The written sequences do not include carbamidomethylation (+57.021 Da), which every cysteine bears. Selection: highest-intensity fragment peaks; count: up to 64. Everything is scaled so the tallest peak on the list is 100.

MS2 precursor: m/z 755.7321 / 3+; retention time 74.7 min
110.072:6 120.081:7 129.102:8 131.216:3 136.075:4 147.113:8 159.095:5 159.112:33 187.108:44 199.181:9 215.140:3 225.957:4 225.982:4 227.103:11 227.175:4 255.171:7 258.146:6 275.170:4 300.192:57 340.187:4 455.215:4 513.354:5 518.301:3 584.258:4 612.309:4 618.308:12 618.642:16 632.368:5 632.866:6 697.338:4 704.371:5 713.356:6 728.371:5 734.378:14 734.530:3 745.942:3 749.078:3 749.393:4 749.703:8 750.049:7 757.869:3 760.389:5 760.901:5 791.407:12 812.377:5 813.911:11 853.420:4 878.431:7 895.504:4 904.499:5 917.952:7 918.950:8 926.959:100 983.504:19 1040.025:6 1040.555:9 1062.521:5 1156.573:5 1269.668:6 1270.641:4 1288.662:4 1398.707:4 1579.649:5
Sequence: SVLLPELDEIDHLSWSGVQK, very strong
Modified residues: none
Calculated mass: 2264.1689 Da
Bond coverage: 15 of 19
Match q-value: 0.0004
Measured neutral mass: 2264.174 Da
Peptide ends: one end was not made by the enzyme
Stretches of unproven order: S1-V2, L7-D8, D11-H12, G17-V18
Explained peaks: 110.072 Imm-H, 129.102 y1-H2O, 147.113 y1, 159.112 a2, 187.108 b2, 199.181 int. LL-CO, 227.103 int. PE, 227.175 int. LL, 258.146 y2-NH3, 275.170 y2, 300.192 b3, 340.187 int. LPE, 455.215 int. PELD, 518.301 y5, 584.258 int. PELDE, 697.338 int. PELDEI, 704.371 y6, 750.049 parent-NH3+++, 791.407 y7, 813.911 y14++, 878.431 y15++, 904.499 y8, 917.952 b16++, 926.959 y16++, 983.504 y17++, 1040.025 y18++, 1156.573 y10, 1269.668 y11, 1398.707 y12

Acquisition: The sample was prepared from Scophthalmus maximus. Sample conditions: material: liver lipid droplets; time: 48 hours post-injection; treatment: PBS injection (control). The digest was prepared with trypsin. Fragmentation was carried out by HCD, with Q Exactive HF as the instrument.